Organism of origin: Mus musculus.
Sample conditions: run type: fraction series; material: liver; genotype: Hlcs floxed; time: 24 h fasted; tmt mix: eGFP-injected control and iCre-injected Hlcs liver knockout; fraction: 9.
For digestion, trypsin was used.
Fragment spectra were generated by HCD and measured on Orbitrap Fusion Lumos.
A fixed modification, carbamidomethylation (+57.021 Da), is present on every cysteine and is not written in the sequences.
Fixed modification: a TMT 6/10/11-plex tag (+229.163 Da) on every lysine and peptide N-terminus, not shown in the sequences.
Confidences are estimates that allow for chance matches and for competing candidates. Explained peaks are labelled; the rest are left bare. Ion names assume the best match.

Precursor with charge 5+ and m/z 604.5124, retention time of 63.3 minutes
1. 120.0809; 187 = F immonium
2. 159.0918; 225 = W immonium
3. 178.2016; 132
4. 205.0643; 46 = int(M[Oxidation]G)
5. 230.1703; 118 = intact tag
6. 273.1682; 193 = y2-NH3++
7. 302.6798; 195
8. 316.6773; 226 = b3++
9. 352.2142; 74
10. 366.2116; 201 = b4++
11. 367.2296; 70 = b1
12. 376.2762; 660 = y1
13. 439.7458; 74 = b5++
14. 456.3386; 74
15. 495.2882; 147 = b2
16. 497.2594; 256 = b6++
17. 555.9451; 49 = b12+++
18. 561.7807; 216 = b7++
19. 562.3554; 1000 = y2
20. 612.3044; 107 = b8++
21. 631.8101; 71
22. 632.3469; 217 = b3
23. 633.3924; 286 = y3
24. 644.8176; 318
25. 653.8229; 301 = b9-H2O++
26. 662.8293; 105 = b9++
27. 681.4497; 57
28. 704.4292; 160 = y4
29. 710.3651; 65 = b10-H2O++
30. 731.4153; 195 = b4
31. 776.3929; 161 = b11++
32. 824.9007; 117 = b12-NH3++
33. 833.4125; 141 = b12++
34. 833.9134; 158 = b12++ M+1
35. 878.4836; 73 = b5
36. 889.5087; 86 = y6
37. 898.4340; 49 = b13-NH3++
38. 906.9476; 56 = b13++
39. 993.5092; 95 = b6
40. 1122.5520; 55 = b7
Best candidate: HQHVFDETTLNNFM[Oxidation]GLGQAAWK, probability 0.99
PTMs: oxidation on M14 | Formula: C130[13C]8H206N34[15N]2O38S | Monoisotopic mass: 3017.5224 Da | Share of listed intensity explained: 87% | Bond coverage: 17 of 21 | Protein match: Fumarylacetoacetase (Fah, P35505) | Location: 58-79 | Measured neutral mass: 3017.526 Da